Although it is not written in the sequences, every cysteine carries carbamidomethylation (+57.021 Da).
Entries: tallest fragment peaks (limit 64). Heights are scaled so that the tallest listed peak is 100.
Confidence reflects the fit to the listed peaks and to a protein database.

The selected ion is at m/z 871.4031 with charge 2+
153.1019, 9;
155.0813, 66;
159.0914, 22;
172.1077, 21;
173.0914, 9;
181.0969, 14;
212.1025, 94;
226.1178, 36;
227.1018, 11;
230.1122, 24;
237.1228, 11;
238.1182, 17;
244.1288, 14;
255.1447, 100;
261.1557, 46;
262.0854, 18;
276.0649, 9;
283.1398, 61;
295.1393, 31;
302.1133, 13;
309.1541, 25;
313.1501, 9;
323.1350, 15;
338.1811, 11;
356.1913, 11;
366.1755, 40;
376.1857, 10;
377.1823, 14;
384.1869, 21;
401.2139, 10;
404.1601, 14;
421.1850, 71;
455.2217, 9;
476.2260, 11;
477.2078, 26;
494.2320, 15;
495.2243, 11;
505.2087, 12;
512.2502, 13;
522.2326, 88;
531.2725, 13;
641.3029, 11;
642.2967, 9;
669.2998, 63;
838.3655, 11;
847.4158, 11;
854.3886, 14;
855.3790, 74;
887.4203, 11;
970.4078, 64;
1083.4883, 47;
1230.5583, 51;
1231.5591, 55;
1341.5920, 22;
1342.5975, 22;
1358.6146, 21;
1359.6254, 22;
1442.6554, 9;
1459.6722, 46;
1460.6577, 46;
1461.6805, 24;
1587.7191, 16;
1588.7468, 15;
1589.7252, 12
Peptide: GPGATQFLDWFTCNK
How sure: secure
Could also be: none found
Modifications: only the fixed ones | Chemical formula: C79H112N20O23S | Calculated monoisotopic mass: 1740.7930 Da | Matched intensity: 77% | Cleavages seen: 12 of 14 | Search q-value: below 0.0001 | Protein match: Aminomethyl transferase family protein (SPO0635, Q5LVR5) | Precursor neutral mass: 1740.792 Da
Identified fragments: {"155.0813": "b2", "159.0914": "immonium W", "173.0914": "internal-AT", "212.1025": "b3", "226.1178": "internal-PGA", "230.1122": "internal-TQ", "244.1288": "y2-NH3", "255.1447": "a4", "261.1557": "y2", "262.0854": "internal-TC", "283.1398": "b4", "302.1133": "internal-DW", "356.1913": "a5", "366.1755": "b5-H2O", "376.1857": "internal-FLD", "377.1823": "internal-TQF", "384.1869": "b5", "404.1601": "y3-NH3", "421.1850": "y3", "455.2217": "internal-PGATQ", "494.2320": "b6-H2O", "505.2087": "y4-NH3", "512.2502": "b6", "522.2326": "y4", "641.3029": "b7-H2O", "669.2998": "y5", "855.3790": "y6", "887.4203": "b9", "970.4078": "y7", "1083.4883": "y8", "1230.5583": "y9", "1231.5591": "y9 13C", "1341.5920": "y10-NH3", "1342.5975": "y10-NH3 13C", "1358.6146": "y10", "1359.6254": "y10 13C", "1459.6722": "y11", "1587.7191": "y13"}

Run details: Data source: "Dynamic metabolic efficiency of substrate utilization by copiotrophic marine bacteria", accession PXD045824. The study's record names Alteromonas macleodii and Ruegeria pomeroyi DSS-3. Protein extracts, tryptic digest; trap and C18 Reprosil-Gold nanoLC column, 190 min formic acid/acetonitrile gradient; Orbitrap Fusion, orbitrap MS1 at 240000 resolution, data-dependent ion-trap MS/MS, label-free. Sample details: strain: DSS-3; material: cells; medium: acetate. Digest: trypsin. Measurements were performed with Orbitrap Fusion as the instrument.